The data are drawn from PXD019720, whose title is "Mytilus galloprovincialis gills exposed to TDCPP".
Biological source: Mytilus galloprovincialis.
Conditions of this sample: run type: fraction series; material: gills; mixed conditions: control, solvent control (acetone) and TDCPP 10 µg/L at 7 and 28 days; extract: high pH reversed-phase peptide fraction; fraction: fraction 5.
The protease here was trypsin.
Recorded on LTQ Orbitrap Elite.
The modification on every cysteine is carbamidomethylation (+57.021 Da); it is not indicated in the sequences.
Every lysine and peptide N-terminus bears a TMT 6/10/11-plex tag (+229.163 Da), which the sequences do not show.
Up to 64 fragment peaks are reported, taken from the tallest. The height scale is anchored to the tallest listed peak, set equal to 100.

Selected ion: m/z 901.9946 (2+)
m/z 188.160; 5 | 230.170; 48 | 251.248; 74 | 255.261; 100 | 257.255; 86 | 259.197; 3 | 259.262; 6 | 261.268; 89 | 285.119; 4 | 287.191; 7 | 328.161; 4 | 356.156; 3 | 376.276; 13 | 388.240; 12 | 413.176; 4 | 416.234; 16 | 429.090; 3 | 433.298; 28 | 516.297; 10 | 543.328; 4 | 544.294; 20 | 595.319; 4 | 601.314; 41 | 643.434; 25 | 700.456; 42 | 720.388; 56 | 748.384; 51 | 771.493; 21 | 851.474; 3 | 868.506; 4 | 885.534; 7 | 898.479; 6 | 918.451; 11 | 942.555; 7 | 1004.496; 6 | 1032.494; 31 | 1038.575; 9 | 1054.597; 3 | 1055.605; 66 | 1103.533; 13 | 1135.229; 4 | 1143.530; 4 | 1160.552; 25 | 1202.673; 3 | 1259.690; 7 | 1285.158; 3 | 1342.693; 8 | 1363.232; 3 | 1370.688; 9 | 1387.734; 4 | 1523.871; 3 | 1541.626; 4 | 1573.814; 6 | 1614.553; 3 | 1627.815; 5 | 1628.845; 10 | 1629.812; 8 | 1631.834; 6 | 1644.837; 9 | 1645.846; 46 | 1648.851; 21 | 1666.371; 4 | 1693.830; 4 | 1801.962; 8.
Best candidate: GEQGFP[Oxidation]GNAGPIGK
Certainty: probable
Modifications: oxidation on P6
Calculated mass: 1801.9728 Da
Precursor error: +1.0 ppm
Share of listed intensity explained: 53%
Neutral mass: 1801.975 Da
Identified fragments: 1055.605 is y9, 720.388 is a5, 748.384 is b5, 230.170 is intact tag, 700.456 is y5, 601.314 is b4, 1032.494 is b8, 433.298 is y2, 1160.552 is b10, 643.434 is y4, 771.493 is y6, 544.294 is b3, 416.234 is b2, 376.276 is y1, 1103.533 is b9, 388.240 is a2, 918.451 is b7, 516.297 is a3, 1370.688 is b12, 1038.575 is y9-NH3, 1342.693 is a12, 885.534 is y7, 287.191 is b1, 1259.690 is y11, 942.555 is y8, 1004.496 is a8, 868.506 is y7-NH3, 285.119 is int(P[Oxidation]GN), 413.176 is int(P[Oxidation]GNAG), 1143.530 is b10-NH3, 259.197 is a1, 356.156 is int(P[Oxidation]GNA), 1202.673 is y10